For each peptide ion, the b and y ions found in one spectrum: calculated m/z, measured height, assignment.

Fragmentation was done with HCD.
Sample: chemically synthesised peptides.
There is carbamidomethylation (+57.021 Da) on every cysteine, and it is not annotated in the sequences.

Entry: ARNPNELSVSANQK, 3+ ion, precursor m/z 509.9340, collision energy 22
147.113,0.03 "y1"
274.145,0.03 "y5^2"
277.146,0.07 "b5^2"
323.680,0.10 "y6^2"
341.667,0.30 "b6^2"
367.196,0.10 "y7^2"
389.214,0.07 "y3"
398.209,0.30 "b7^2"
423.738,0.10 "y8^2"
441.725,0.36 "b8^2"
460.251,0.18 "y4"
491.259,0.20 "b9^2"
534.775,0.08 "b10^2"
547.283,1.00 "y5"
553.284,0.07 "b5"
646.352,0.44 "y6"
682.327,0.39 "b6"
733.384,0.79 "y7"
795.411,0.15 "b7"
846.468,0.11 "y8"
882.443,0.15 "b8"

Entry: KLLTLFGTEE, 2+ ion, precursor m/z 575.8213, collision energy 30
148.060,1.00 "y1"
242.186,0.09 "b2"
277.103,0.29 "y2"
355.270,0.31 "b3"
358.739,0.03 "b6^2"
378.151,0.11 "y3"
387.250,0.02 "b7^2"
435.172,0.18 "y4"
437.773,0.04 "b8^2"
456.318,0.16 "b4"
569.402,0.45 "b5"
582.241,0.24 "y5"
695.325,0.07 "y6"
716.471,0.44 "b6"
773.492,0.27 "b7"
796.372,0.06 "y7"
874.540,0.41 "b8"
1003.582,0.41 "b9"

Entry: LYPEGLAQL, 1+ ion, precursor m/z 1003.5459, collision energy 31
260.160,0.09 "y2"
277.155,0.06 "b2"
331.198,0.07 "y3"
374.207,0.04 "b3"
501.303,0.04 "y5"
560.271,0.09 "b5"
673.356,0.13 "b6"
727.398,1.00 "y7"
744.393,0.08 "b7"
872.451,0.05 "b8"
890.462,0.06 "y8"

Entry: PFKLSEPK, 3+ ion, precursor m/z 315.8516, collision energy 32
147.113,0.28 "y1"
244.166,1.00 "y2"
245.128,0.12 "b2"
351.213,0.04 "y6^2"
373.223,0.04 "b3"
460.240,0.14 "y4"
573.324,0.19 "y5"
701.419,0.07 "y6"

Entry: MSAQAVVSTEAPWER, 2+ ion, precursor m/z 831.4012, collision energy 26
175.119,0.04 "y1"
219.080,0.05 "b2"
290.117,0.03 "b3"
304.162,0.02 "y2"
418.175,0.11 "b4"
489.213,0.21 "b5"
587.294,0.35 "y4"
588.281,0.24 "b6"
658.331,0.25 "y5"
686.846,0.02 "y12^2"
687.349,0.14 "b7"
774.381,0.02 "b8"
787.373,0.13 "y6"
888.421,0.22 "y7"
975.453,0.87 "y8"
1004.472,0.02 "b10"
1074.521,1.00 "y9"
1075.509,0.17 "b11"
1173.590,0.47 "y10"
1244.627,0.32 "y11"
1372.686,0.03 "y12"
1443.723,0.02 "y13"

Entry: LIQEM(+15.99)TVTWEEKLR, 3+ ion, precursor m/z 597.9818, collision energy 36
175.119,0.39 "y1"
227.175,0.15 "b2"
288.203,0.14 "y2"
416.298,0.19 "y3"
481.259,0.14 "y7^2"
484.277,0.04 "b4"
545.341,0.30 "y4"
581.317,0.06 "y9^2"
674.383,0.44 "y5"
860.462,0.57 "y6"
961.510,1.00 "y7"
1060.579,0.28 "y8"
1161.626,0.16 "y9"

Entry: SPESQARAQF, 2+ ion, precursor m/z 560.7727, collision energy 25
166.086,0.15 "y1"
185.092,0.39 "b2"
294.145,0.08 "y2"
314.135,0.35 "b3"
365.182,0.05 "y3"
378.685,0.02 "b7^2"
401.167,0.16 "b4"
414.204,0.03 "b8^2"
468.730,0.05 "y8^2"
478.233,0.87 "b9^2"
517.257,1.00 "y9^2"
521.283,0.22 "y4"
529.225,0.15 "b5"
592.320,0.46 "y5"
600.262,0.08 "b6"
720.379,0.37 "y6"
756.363,0.14 "b7"
807.411,0.88 "y7"
827.401,0.17 "b8"
936.453,0.64 "y8"
955.459,0.15 "b9"
1033.506,0.03 "y9"

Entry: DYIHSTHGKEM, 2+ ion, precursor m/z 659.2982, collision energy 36
150.058,0.24 "y1"
279.098,1.00 "b2"
392.182,0.07 "b3"
407.196,0.20 "y3"
427.693,0.04 "b7^2"
456.204,0.04 "b8^2"
463.711,0.69 "y8^2"
464.217,0.46 "y4"
520.251,0.63 "b9^2"
529.241,0.25 "b4"
584.773,0.42 "b10^2"
601.276,0.39 "y5"
601.785,0.10 "y10^2"
616.273,0.16 "b5"
702.324,0.22 "y6"
717.320,0.05 "b6"
789.356,0.50 "y7"
854.379,0.09 "b7"
911.401,0.09 "b8"
926.415,0.57 "y8"
1039.496,0.17 "b9"

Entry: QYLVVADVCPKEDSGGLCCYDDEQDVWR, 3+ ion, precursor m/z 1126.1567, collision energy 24
175.119,0.13 "y1"
292.129,0.49 "b2"
361.198,0.24 "y2"
405.213,0.76 "b3"
460.267,0.18 "y3"
504.282,0.38 "b4"
575.294,0.05 "y4"
603.350,0.15 "b5"
674.387,0.07 "b6"
693.275,0.04 "y10^2"
703.352,0.09 "y5"
773.290,0.15 "y11^2"
789.414,0.05 "b7"
829.832,0.02 "y12^2"
832.395,0.16 "y6"
858.343,0.02 "y13^2"
888.483,0.07 "b8"
930.370,0.02 "y15^2"
947.422,0.18 "y7"
1048.513,0.04 "b9"
1062.449,0.20 "y8"
1116.452,0.04 "y18^2"
1164.978,0.40 "y19^2"
1215.524,0.02 "b21^2"
1225.512,0.16 "y9"
1244.994,0.44 "y20^2"
1294.528,0.27 "y21^2"
1352.041,0.40 "y22^2"
1385.543,0.16 "y10"
1387.560,0.98 "y23^2"
1437.094,1.00 "y24^2"
1486.628,0.35 "y25^2"
1543.170,0.35 "y26^2"
1545.573,0.13 "y11"
1715.679,0.02 "y13"
1772.700,0.02 "y14"
1859.732,0.05 "y15"

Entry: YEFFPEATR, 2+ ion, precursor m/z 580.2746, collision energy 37
175.119,0.16 "y1"
276.167,0.03 "y2"
287.153,0.21 "y5^2"
293.113,1.00 "b2"
347.204,0.24 "y3"
360.687,0.01 "y6^2"
440.182,0.08 "b3"
476.246,0.08 "y4"
573.299,1.00 "y5"
720.367,0.28 "y6"
867.436,0.48 "y7"
996.479,0.08 "y8"